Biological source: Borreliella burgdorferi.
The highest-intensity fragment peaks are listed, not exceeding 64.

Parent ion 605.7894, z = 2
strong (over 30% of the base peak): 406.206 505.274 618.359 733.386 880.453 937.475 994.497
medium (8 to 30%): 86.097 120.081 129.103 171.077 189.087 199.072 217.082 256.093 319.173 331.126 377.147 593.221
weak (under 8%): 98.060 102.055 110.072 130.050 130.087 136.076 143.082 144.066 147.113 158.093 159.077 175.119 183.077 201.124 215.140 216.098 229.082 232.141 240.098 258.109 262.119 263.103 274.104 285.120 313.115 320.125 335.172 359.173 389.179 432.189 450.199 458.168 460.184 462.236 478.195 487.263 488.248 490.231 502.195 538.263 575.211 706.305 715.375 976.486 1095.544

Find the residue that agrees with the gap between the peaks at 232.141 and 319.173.
The peaks are 87.032 apart, matching serine (S) with residue mass 87.032.

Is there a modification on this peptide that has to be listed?
Yes, the peptide bears deamidation on N1.

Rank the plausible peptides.
N(deam)TGGFDIVSSGR [99%]

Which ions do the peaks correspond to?
y1 = 175.12, y2 = 232.14, y3 = 319.17, y4 = 406.21, y5 = 505.27, y6 = 618.36, y7 = 733.39, y8 = 880.45, y9 = 937.48, y10 = 994.50, y11 = 1095.54, b2 = 217.08, b3 = 274.10, b4 = 331.13, b5 = 478.20, b6 = 593.22, b7 = 706.31, y1-NH3 = 158.09, y4-NH3 = 389.18, y5-H2O = 487.26, y5-NH3 = 488.25, y7-H2O = 715.38, y10-H2O = 976.49, b2-H2O = 199.07, b3-H2O = 256.09, b4-H2O = 313.12, b5-H2O = 460.18, b6-H2O = 575.21, a2 = 189.09, a5 = 450.20, internal TG = 159.08, internal TGG = 216.10, internal GGF = 262.12, internal FD = 263.10, internal GFD = 320.13, internal GGFD = 377.15, L/I immonium = 86.10, F immonium = 120.08

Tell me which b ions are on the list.
b2, b3, b4, b5, b6 and b7.

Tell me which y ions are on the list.
y1, y2, y3, y4, y5, y6, y7, y8, y9, y10 and y11.

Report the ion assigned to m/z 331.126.
That peak, m/z 331.126, is b4: the first 4 residues (NTGG), charge 1+.

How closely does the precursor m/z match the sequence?
The calculated m/z equals 605.7886; accordingly, the error equals +1.4 ppm.